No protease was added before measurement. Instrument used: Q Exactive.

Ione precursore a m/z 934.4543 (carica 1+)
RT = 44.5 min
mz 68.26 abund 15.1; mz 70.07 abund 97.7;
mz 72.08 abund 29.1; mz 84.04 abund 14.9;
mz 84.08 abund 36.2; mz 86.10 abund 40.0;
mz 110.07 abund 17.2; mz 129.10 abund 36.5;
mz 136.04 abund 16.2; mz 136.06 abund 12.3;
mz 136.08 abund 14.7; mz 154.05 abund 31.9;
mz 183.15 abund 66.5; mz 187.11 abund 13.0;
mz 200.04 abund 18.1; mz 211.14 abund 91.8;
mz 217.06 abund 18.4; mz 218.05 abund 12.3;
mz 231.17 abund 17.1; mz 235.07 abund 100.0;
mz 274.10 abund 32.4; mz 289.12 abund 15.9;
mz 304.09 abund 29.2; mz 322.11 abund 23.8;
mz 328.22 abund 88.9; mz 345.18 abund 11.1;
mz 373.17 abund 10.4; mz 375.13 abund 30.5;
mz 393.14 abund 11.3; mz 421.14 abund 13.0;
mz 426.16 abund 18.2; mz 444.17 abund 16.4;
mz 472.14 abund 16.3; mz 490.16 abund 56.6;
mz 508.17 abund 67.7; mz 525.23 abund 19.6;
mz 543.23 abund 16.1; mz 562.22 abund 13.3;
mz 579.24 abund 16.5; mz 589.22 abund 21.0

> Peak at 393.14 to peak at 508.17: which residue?
For a gap of 115.03, the match is aspartate (D), with residue mass 115.03.

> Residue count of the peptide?
Its length is 9 residues.

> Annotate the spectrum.
* 70.07 = Imm-P
* 72.08 = Imm-V
* 86.10 = Imm-L/I
* 183.15 = int. PL-CO
* 211.14 = int. PL
* 231.17 = y2
* 235.07 = b2
* 274.10 = int. SAD
* 322.11 = b3
* 328.22 = y3
* 373.17 = int. SADV
* 375.13 = b4-H2O
* 393.14 = b4
* 421.14 = int. M[Oxidation]SAD
* 490.16 = b5-H2O
* 508.17 = b5
* 543.23 = b6-CH4SO
* 589.22 = b6-H2O

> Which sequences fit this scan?
* SM[Oxidation]SADVPLV, confident, 99%